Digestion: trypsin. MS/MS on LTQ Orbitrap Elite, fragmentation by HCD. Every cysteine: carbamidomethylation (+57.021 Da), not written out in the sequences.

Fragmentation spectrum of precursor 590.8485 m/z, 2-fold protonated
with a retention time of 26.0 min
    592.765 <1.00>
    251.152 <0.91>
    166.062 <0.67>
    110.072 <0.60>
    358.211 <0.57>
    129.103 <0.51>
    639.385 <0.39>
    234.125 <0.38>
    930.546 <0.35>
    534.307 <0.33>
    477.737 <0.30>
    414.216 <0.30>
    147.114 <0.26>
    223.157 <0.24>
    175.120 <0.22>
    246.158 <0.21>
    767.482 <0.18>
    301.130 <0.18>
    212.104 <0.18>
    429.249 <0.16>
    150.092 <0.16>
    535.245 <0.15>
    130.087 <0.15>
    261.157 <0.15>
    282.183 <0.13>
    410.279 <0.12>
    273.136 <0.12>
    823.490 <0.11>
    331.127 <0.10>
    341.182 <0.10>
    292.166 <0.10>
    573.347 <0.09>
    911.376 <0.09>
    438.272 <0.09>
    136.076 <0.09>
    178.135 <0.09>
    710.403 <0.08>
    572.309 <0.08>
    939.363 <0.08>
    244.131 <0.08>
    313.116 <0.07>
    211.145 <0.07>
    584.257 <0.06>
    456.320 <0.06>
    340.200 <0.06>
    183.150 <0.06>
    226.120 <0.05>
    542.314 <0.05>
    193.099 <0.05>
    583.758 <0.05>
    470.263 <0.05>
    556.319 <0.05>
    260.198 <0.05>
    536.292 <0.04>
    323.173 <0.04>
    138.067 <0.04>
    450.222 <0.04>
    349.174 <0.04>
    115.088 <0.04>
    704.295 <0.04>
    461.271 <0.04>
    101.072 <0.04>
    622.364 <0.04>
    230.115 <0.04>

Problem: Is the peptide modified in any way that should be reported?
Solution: None.

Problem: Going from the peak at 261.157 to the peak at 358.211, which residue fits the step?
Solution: The difference is 97.054, which corresponds to proline (P), residue mass 97.053.

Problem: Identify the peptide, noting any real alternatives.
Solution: IHYKPLAPNK
ID confidence: 99%

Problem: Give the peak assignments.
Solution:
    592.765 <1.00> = n/a
    251.152 <0.91> = b2
    166.062 <0.67> = n/a
    110.072 <0.60> = imm H
    358.211 <0.57> = y3
    129.103 <0.51> = y1-H2O
    639.385 <0.39> = y6
    234.125 <0.38> = n/a
    930.546 <0.35> = y8
    534.307 <0.33> = y9(2+)
    477.737 <0.30> = n/a
    414.216 <0.30> = b3
    147.114 <0.26> = y1
    223.157 <0.24> = a2
    175.120 <0.22> = n/a
    246.158 <0.21> = n/a
    767.482 <0.18> = y7
    301.130 <0.18> = HY internal
    212.104 <0.18> = PN internal
    429.249 <0.16> = y4
    150.092 <0.16> = n/a
    535.245 <0.15> = n/a
    130.087 <0.15> = y1-NH3
    261.157 <0.15> = y2
    282.183 <0.13> = PLA internal
    410.279 <0.12> = KPLA internal
    273.136 <0.12> = HY-CO internal
    823.490 <0.11> = b7
    331.127 <0.10> = n/a
    341.182 <0.10> = y3-NH3
    292.166 <0.10> = YK internal
    573.347 <0.09> = n/a
    911.376 <0.09> = n/a
    438.272 <0.09> = n/a
    136.076 <0.09> = imm Y
    178.135 <0.09> = n/a
    710.403 <0.08> = n/a
    572.309 <0.08> = n/a
    939.363 <0.08> = n/a
    244.131 <0.08> = y2-NH3
    313.116 <0.07> = n/a
    211.145 <0.07> = PL internal
    584.257 <0.06> = n/a
    456.320 <0.06> = n/a
    340.200 <0.06> = y3-H2O
    183.150 <0.06> = PL-CO internal
    226.120 <0.05> = n/a
    542.314 <0.05> = b4
    193.099 <0.05> = n/a
    583.758 <0.05> = n/a
    470.263 <0.05> = n/a
    556.319 <0.05> = n/a
    260.198 <0.05> = n/a
    536.292 <0.04> = n/a
    323.173 <0.04> = n/a
    138.067 <0.04> = n/a
    450.222 <0.04> = n/a
    349.174 <0.04> = n/a
    115.088 <0.04> = n/a
    704.295 <0.04> = n/a
    461.271 <0.04> = n/a
    101.072 <0.04> = n/a
    622.364 <0.04> = y6-NH3
    230.115 <0.04> = n/a